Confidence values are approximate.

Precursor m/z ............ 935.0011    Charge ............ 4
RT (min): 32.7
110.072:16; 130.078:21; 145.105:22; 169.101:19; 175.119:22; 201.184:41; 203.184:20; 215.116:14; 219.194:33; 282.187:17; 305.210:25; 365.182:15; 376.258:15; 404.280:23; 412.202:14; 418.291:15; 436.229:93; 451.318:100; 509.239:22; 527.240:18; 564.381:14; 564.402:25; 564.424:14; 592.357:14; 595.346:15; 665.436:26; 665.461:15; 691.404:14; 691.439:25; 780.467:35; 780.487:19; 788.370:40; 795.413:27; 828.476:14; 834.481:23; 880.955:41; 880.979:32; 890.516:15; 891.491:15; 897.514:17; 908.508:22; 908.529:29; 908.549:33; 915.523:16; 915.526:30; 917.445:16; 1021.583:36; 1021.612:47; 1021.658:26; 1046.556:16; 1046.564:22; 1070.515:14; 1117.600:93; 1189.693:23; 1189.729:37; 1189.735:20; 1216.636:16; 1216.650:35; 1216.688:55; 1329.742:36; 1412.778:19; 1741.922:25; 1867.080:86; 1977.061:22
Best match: [iTRAQ8plex]-VSTVHSMAVLTQSDPPSTGSFNPALQDTLK[iTRAQ8plex] (secure, 99%)
Modifications: an iTRAQ 8-plex tag on the N-terminus and an iTRAQ 8-plex tag on K30; Matched intensity: 41%; Cleavages seen: 18 of 29; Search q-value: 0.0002; Stretches of unproven order: S2-T3, T11-S13, P15-N22, P23-A24
Marked peaks:
110.072:16 <immonium H>; 130.078:21 <unknown>; 145.105:22 <unknown>; 169.101:19 <unknown>; 175.119:22 <unknown>; 201.184:41 <unknown>; 203.184:20 <unknown>; 215.116:14 <unknown>; 219.194:33 <unknown>; 282.187:17 <unknown>; 305.210:25 <whole tag>; 365.182:15 <unknown>; 376.258:15 <unknown>; 404.280:23 <b1>; 412.202:14 <unknown>; 418.291:15 <unknown>; 436.229:93 <unknown>; 451.318:100 <y1>; 509.239:22 <unknown>; 527.240:18 <unknown>; 564.381:14 <unknown>; 564.402:25 <y2>; 564.424:14 <unknown>; 592.357:14 <b3>; 595.346:15 <unknown>; 665.436:26 <unknown>; 665.461:15 <y3>; 691.404:14 <unknown>; 691.439:25 <b4>; 780.467:35 <y4>; 780.487:19 <unknown>; 788.370:40 <unknown>; 795.413:27 <unknown>; 828.476:14 <b5>; 834.481:23 <unknown>; 880.955:41 <b14 2+>; 880.979:32 <unknown>; 890.516:15 <y5-H2O>; 891.491:15 <y5-NH3>; 897.514:17 <b6-H2O>; 908.508:22 <unknown>; 908.529:29 <y5>; 908.549:33 <unknown>; 915.523:16 <b6>; 915.526:30 <unknown>; 917.445:16 <unknown>; 1021.583:36 <unknown>; 1021.612:47 <y6>; 1021.658:26 <unknown>; 1046.556:16 <y17 2+>; 1046.564:22 <b7>; 1070.515:14 <unknown>; 1117.600:93 <b8>; 1189.693:23 <y8>; 1189.729:37 <unknown>; 1189.735:20 <unknown>; 1216.636:16 <unknown>; 1216.650:35 <b9>; 1216.688:55 <unknown>; 1329.742:36 <b10>; 1412.778:19 <b11-H2O>; 1741.922:25 <unknown>; 1867.080:86 <unknown>; 1977.061:22 <y16>

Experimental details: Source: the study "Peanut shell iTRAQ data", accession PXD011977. The sample under study is from Arachis hypogaea. Experimental condition: run type: fraction series; material: shell; extract: high-pH reversed-phase peptide fraction; itraq channels: mixed treatment conditions. Digestion was done with trypsin. The measurements were made on TripleTOF 5600.